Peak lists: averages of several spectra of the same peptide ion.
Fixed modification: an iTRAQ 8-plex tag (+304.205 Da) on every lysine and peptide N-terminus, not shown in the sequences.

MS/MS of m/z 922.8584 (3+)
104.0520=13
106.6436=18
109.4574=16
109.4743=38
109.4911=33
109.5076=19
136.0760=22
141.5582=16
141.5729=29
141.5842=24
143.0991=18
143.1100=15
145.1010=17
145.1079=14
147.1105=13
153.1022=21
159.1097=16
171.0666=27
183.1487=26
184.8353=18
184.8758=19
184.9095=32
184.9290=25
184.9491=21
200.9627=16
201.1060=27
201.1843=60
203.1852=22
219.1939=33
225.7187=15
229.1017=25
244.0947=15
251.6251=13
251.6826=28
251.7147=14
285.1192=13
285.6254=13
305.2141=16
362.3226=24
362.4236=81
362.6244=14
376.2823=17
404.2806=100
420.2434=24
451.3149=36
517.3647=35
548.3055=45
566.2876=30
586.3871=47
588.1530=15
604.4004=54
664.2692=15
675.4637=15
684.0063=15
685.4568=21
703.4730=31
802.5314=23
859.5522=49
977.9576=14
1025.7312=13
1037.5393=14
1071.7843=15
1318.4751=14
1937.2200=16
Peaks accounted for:
- y1, 451.3149
- y7^2, 548.3055
- b1, 404.2806
- b2, 517.3647
- b3, 604.4004
- b4, 703.4730
- b5, 802.5314
- b6, 859.5522
- b3-H2O, 586.3871
- b4-H2O, 685.4568
- a1, 376.2823
- a4, 675.4637
- imm. M, 104.0520
- tag ion, 305.2141
Hits:
1) VLSVVGILQDEVDPMVSVMK, 90%
Formula: C109[13C]14H212N28[15N]2O36S2; Calculated mass: 2765.5532 Da; Residues whose order the peaks leave open: I7-D13, P14-M19

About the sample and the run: Source organism: Arabidopsis thaliana. Which fragmentation method? HCD.